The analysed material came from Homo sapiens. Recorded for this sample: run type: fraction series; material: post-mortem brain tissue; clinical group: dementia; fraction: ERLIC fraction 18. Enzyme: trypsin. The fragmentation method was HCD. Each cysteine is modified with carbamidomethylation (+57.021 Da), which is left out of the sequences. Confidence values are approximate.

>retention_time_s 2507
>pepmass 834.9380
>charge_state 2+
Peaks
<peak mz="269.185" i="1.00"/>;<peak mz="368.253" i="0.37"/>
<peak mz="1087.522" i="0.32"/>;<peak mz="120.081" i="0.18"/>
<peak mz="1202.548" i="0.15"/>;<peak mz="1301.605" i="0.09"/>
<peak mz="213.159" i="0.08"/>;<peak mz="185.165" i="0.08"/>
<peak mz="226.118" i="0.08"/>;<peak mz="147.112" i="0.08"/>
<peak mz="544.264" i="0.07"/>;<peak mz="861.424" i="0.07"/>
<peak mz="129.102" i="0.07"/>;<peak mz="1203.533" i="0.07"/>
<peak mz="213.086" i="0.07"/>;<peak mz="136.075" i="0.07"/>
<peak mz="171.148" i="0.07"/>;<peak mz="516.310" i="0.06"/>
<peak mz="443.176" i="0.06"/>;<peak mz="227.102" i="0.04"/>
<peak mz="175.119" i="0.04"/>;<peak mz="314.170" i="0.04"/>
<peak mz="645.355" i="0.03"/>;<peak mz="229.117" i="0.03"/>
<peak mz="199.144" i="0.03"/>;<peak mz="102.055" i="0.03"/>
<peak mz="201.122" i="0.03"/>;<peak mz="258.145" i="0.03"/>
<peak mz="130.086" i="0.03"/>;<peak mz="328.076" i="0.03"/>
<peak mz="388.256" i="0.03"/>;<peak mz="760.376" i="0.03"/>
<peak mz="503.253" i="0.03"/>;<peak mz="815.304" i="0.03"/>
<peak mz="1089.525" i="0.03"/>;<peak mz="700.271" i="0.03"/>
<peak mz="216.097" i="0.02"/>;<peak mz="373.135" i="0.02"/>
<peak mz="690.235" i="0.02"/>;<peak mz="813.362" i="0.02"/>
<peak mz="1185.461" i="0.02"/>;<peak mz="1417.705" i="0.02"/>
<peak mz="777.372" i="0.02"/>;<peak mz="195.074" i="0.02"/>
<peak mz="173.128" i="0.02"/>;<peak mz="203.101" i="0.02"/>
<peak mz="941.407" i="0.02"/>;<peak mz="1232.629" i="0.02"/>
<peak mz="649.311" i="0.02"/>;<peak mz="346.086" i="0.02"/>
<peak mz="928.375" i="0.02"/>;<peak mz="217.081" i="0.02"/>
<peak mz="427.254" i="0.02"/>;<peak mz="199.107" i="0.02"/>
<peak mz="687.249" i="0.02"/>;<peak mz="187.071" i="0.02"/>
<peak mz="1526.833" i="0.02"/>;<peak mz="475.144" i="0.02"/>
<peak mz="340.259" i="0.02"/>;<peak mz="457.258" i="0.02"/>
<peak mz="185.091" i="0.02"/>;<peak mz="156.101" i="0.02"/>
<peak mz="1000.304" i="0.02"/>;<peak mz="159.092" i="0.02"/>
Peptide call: (ac)-LLVVDPETDEQLQK
Confidence: almost certain, 99%
Modifications: acetylation on the N-terminus
Intensity explained: 75%
Backbone bonds with an ion: 11 of 13
Observed mass: 1667.861 Da
Assigned peaks:
y1: 147.112
y3: 388.256
y4: 516.310
y5: 645.355
y6: 760.376
y7: 861.424
y9: 1087.522
y9++: 544.264
y10: 1202.548
y11: 1301.605
b1: 156.101
b2: 269.185
b3: 368.253
y1-H2O: 129.102
y1-NH3: 130.086
y2-NH3: 258.145
a3: 340.259
internal VV-CO: 171.148
internal DP-CO: 185.091
internal LV-CO: 185.165
internal PE-CO: 199.107
internal VV: 199.144
internal DP: 213.086
internal LV: 213.159
internal TD: 217.081
internal PE: 227.102
internal VVD: 314.170
internal DEQ: 373.135
internal LVVD: 427.254
internal DPET: 443.176
internal PETDEQ: 700.271
imm. E: 102.055